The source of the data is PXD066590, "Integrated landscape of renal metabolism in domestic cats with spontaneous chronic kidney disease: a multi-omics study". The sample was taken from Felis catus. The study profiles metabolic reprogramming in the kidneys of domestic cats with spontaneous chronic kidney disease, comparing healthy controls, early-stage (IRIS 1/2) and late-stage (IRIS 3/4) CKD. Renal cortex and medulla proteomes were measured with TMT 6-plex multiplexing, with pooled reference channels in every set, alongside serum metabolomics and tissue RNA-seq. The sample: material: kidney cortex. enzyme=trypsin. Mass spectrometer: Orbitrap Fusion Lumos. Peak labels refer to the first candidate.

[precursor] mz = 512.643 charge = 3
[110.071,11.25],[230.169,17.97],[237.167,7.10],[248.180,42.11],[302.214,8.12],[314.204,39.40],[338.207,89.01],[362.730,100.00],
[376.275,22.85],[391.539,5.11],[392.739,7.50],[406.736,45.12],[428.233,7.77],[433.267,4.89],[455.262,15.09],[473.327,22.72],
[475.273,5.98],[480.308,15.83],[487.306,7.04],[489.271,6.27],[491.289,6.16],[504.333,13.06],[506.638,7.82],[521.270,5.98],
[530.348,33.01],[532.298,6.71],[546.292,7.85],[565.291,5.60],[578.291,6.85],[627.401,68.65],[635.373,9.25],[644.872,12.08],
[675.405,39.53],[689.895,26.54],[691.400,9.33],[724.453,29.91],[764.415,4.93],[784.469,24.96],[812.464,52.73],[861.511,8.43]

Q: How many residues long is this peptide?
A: 9 amino acid residues.

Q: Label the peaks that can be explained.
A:
intact tag: 230.169
y2++: 237.167
y4++: 314.204
y1+: 376.275
b5++: 455.262
y2+: 473.327
precursor-H2O+++: 506.638
y3+: 530.348
b7++: 532.298
y4+: 627.401

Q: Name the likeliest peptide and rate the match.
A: MYK[TMT6plex]TRPGPK[TMT6plex]
Assignment confidence: good

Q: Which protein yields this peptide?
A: Calponin-homology (CH) domain-containing protein (SPEF2, A0ABI7Y9X8), residues 1937 to 1945.

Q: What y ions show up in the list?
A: y1, y2, y3 and y4.

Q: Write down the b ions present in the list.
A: b5 and b7.

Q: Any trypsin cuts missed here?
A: 1 left uncut: after K3.